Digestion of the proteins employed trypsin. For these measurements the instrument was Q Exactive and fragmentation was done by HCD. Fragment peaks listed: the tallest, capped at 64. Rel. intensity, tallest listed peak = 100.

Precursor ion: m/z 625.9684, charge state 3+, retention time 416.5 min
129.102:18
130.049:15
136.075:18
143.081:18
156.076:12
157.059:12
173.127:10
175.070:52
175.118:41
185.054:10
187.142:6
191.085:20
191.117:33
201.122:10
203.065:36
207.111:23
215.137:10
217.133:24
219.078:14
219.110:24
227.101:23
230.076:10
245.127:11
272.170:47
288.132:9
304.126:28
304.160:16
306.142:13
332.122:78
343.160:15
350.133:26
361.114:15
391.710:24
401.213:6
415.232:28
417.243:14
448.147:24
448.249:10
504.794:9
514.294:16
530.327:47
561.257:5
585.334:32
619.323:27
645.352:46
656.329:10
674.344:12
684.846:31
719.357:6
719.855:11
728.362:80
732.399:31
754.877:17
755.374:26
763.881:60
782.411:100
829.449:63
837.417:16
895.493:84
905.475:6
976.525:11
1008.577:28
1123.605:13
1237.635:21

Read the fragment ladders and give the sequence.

Precursor m/z 625.9684 at 3+ works out to 1874.883 Da neutral mass.

With water plus a proton (19.018) as the starting point, the y ladder from the C-terminus reads:
y1 175.118: +156.100 = R
y2 304.160: +129.042 = E
y3 417.243: +113.083 = L/I
y4 530.327: +113.084 = L/I
y5 645.352: +115.025 = D
y6 782.411: +137.059 = H
y7 895.493: +113.082 = L/I
y8 1008.577: +113.084 = L/I
y9 1123.605: +115.028 = D
y10 1237.635: +114.030 = N
Whole peptide (MH+) minus the last y ion: 638.26 = an unassigned stretch

The b series goes from the N-terminus, and its starting value is a proton (1.007):
b2 203.065: +202.058 = a gap that could be A + M, or D + S
b3 350.133: +147.068 = F

The complement of y 1237.635 lies 289.13 from b 350.133: an unassigned stretch

These steps get as far as [gap 202.058]F[gap 289.13]NDLLHDLLER, leaving the gaps open. Read L as L or I.

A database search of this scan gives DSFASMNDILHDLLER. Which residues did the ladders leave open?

DS accounts for the 202.058 gap (calc. 202.059).
ASM accounts for the 289.13 gap (calc. 289.110).
The whole peptide comes to 1874.883 Da, against 1874.883 measured.

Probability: 0.99
Identified fragments:
a2 175.070
y1 175.118
b2-H2O 185.054
internal SM-CO 191.085
internal FA-CO 191.117
b2 203.065
internal SM 219.078
internal FA 219.110
internal ND 230.076
internal SFA-H2O 288.132
y2 304.160
internal SFA 306.142
b3-H2O 332.122
internal NDI 343.160
b3 350.133
internal MND 361.114
y6²⁺ 391.710
y3 417.243
internal SMND 448.147
y7²⁺ 448.249
y8²⁺ 504.794
y4 530.327
y10²⁺ 619.323
y5 645.352
y11²⁺ 684.846
y12-H2O²⁺ 719.357
y12-NH3²⁺ 719.855
y12²⁺ 728.362
y13-H2O²⁺ 754.877
y13-NH3²⁺ 755.374
y13²⁺ 763.881
y6 782.411
y14²⁺ 837.417
y7 895.493
y8 1008.577
y9 1123.605
y10 1237.635
Probably co-isolated: QGFIDLPEFPFALEPR, charge 3, m/z 625.99; its peaks: y2 272.170, y3 401.213, y4 514.294, y5 585.334, b6 674.344, y6 732.399, y7 829.449, y8 976.525